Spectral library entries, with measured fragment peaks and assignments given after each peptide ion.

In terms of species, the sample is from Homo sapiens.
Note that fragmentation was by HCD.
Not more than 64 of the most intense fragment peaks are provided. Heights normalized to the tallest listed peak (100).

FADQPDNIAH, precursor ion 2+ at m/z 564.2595
101.071	6	immonium Q
103.054	4	?
110.071	14	immonium H
120.081	100	immonium F
133.061	10	?
141.066	2	?
155.081	2	?
156.077	26	y1+
175.119	3	?
185.165	3	?
187.071	4	int(AD)
191.118	44	a2+
204.098	2	?
209.106	2	?
213.087	4	int(PD)
219.113	34	b2+
226.082	2	?
227.067	3	?
227.114	19	y2+
230.077	2	int(DN)
242.113	3	?
244.092	10	int(DQ)
251.150	3	?
315.130	4	int(ADQ)
327.130	16	int(PDN)
328.137	2	?
333.664	5	y6++
334.138	15	b3+
340.198	4	y3+
351.166	13	?
387.184	9	?
388.687	4	y7-H2O++
398.166	2	?
412.219	9	?
421.695	3	?
437.687	2	?
438.159	2	?
440.214	10	int(PDNI)
454.240	6	y4+
462.196	3	b4+
466.230	2	?
483.256	6	?
494.225	5	?
507.737	7	?
508.761	5	?
511.251	11	int(PDNIA)
551.245	3	?
569.268	4	y5+
620.320	2	?
648.316	3	?
649.304	2	?
666.320	46	y6+
676.309	4	?
683.298	2	?
773.360	7	?
776.372	3	y7-H2O+
777.352	10	y7-NH3+
879.459	6	?
892.384	2	y8-NH3+
909.405	9	y8+
917.422	4	?
917.516	2	?
980.440	4	y9+
1014.460	2	?
Match confidence: 0.99

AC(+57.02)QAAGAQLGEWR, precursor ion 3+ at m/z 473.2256
101.071	28	immonium Q
115.087	5	?
120.081	5	?
129.066	15	int(AG)
129.102	5	?
131.118	6	?
133.043	4	immonium C(cam)
133.086	5	?
136.075	7	?
143.117	4	int(LG-CO)
147.112	6	?
158.092	5	y1-NH3+
159.091	12	immonium W
162.055	5	?
171.112	4	int(LG)
175.118	20	y1+
187.071	4	int(GE)
197.128	8	?
200.102	15	int(QA)
204.080	5	a2+
214.118	3	?
214.154	3	int(QL-CO)
215.048	7	?
225.123	6	?
232.074	12	b2+
242.149	28	int(QL)
251.607	4	?
257.123	5	int(GAQ)
271.139	7	int(QAA)
280.117	5	?
289.096	9	int(C(+57.02)Q)
299.206	7	?
311.134	8	?
315.636	8	?
327.143	3	?
328.161	4	int(QAAG)
330.675	3	y5++
341.217	5	?
342.176	4	?
344.171	12	y2-NH3+
360.132	14	b3+
361.197	59	y2+
382.171	13	?
385.700	10	y6-H2O++
386.148	4	?
399.197	8	?
431.170	17	b4+
453.208	4	?
455.248	7	?
457.186	5	?
488.190	3	?
490.240	8	y3+
502.206	9	b5+
514.206	4	?
530.237	3	y4-NH3+
542.202	10	b6-NH3+
547.261	100	y4+
559.228	30	b6+
613.237	4	b7-NH3+
630.264	12	b7+
660.344	54	y5+
758.322	6	b8+
771.376	18	y6-NH3+
788.403	10	y6+
Match confidence: 0.99

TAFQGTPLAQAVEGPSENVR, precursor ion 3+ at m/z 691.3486
101.071	18	immonium Q
104.053	4	?
120.081	37	immonium F
129.102	6	?
136.075	11	?
143.117	20	int(AV-CO)
145.096	5	a2+
147.112	5	?
159.091	10	?
171.113	23	int(AV)
173.092	17	b2+
173.128	11	?
175.118	28	y1+
183.148	12	int(PL-CO)
185.128	4	int(LA)
199.180	9	?
200.102	20	int(AQ)
201.122	17	int(VE-CO)
211.143	5	int(PL)
222.086	13	?
229.117	10	int(VE)
235.107	6	?
262.138	6	?
270.144	11	?
276.133	16	int(FQ)
282.180	11	int(PLA)
286.138	10	int(VEG)
288.202	5	?
300.155	5	int(AVE)
313.145	5	?
320.159	10	b3+
343.165	5	?
351.182	24	y6++
379.691	5	y7++
388.227	12	y3+
410.240	19	int(PLAQ)
444.234	20	?
448.215	5	b4+
457.739	9	?
481.273	10	int(PLAQA)
499.256	6	y4-H2O+
517.268	5	y4+
520.289	5	?
543.781	17	?
588.276	5	b6-H2O+
604.309	9	y5+
606.285	18	b6+
673.884	5	?
682.390	17	?
701.357	54	y6+
709.382	10	?
758.377	100	y7+
816.419	12	b8+
835.463	9	?
836.370	11	?
869.413	13	y8-H2O+
870.428	4	b9-NH3+
887.419	84	y8+
982.457	5	?
986.484	28	y9+
1015.505	5	b10+
1057.524	17	y10+
1086.553	5	b11+
1098.681	10	?
Match confidence: 0.99

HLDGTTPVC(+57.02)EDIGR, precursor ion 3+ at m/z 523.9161
101.071	11	?
110.071	27	immonium H
120.081	67	?
129.102	18	?
133.043	31	immonium C(cam)
134.993	14	?
136.075	33	?
143.118	10	?
147.112	16	?
150.058	11	?
169.133	35	?
173.128	12	?
175.119	38	y1+
179.048	24	?
183.149	12	?
185.092	10	?
185.165	12	?
187.107	18	?
187.144	30	?
197.128	23	?
199.180	14	?
201.123	21	?
215.138	15	?
223.155	11	a2+
229.117	14	?
232.139	15	y2+
233.095	16	?
233.164	57	?
251.149	21	b2+
261.089	24	?
261.159	12	?
263.141	27	?
295.139	16	?
334.117	11	?
334.618	13	?
345.223	47	y3+
369.636	15	?
405.107	10	int(C(+57.02)ED)
412.152	16	?
412.646	13	?
420.159	11	?
420.661	14	?
421.160	19	?
434.161	15	?
434.662	20	?
456.680	10	?
460.250	25	y4+
473.225	20	y8++
506.230	16	b5-H2O+
514.275	13	?
514.674	14	?
581.266	14	?
589.286	37	y5+
599.258	13	?
607.282	52	b6-H2O+
625.292	47	b6+
749.322	100	y6+
785.322	52	?
820.444	19	?
821.410	12	b8+
822.333	11	?
831.479	10	?
848.392	17	y7+
945.446	12	y8+
Match confidence: 0.99